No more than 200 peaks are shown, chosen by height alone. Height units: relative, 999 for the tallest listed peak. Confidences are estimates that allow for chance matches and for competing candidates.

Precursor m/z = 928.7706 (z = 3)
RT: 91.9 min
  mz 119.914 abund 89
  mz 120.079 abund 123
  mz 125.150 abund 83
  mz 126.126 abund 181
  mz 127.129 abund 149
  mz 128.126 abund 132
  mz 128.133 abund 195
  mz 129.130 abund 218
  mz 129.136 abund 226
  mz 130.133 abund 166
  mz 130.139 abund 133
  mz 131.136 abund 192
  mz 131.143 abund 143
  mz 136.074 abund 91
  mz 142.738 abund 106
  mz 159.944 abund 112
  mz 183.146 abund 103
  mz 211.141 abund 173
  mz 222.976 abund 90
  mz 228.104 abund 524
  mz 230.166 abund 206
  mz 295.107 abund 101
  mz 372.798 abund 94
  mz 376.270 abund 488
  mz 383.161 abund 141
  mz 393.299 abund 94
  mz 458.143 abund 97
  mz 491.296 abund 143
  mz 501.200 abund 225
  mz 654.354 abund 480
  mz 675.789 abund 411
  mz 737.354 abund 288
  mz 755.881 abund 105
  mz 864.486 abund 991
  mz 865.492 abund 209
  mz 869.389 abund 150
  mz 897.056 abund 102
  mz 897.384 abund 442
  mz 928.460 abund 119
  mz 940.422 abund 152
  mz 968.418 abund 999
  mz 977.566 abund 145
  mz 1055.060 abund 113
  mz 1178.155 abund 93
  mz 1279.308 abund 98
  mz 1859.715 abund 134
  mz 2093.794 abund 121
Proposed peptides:
1) [+229.1629]-YQTDC[+57.0215]APNNGYFM[+15.9949]IPLYDK[+229.1629] (0.90)
Mods: a TMT 6/10/11-plex tag on the N-terminus, carbamidomethylation on C5, oxidation on M13 and a TMT 6/10/11-plex tag on K19; Chemical formula: C120[13C]8H188N26[15N]2O37S2; Mass error: -15.8 ppm; Intensity explained: 72%; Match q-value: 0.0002; Species: Mus musculus; Neutral mass: 2783.290 Da; Stretches of unproven order: Y1-D4, P7-M13, P15-L16
Labelled peaks: imm F 120.079, reporter 126.126, reporter 127.129, reporter 128.126, reporter 128.133, reporter 129.130, reporter 129.136, reporter 130.133, reporter 130.139, reporter 131.136, reporter 131.143, imm Y 136.074, IP-CO internal 183.146, IP internal 211.141, tag ion 230.166, FM[+15.9949] internal 295.107, y1 376.270, PNNG internal 383.161, y2 491.296, y3 654.354, b4 737.354, y5 864.486, y5 isotope 865.492, a5 869.389, b5 897.384, a6 940.422, b6 968.418, y6 977.566

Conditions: Taxonomy: Mus musculus. Experimental condition: run type: fraction series; material: striatum; mixed conditions: vehicle + L-dopa and sitagliptin + L-dopa; fraction: fraction 07. Digestion was done with trypsin. Spectra from Orbitrap Exploris 240, fragmentation method HCD.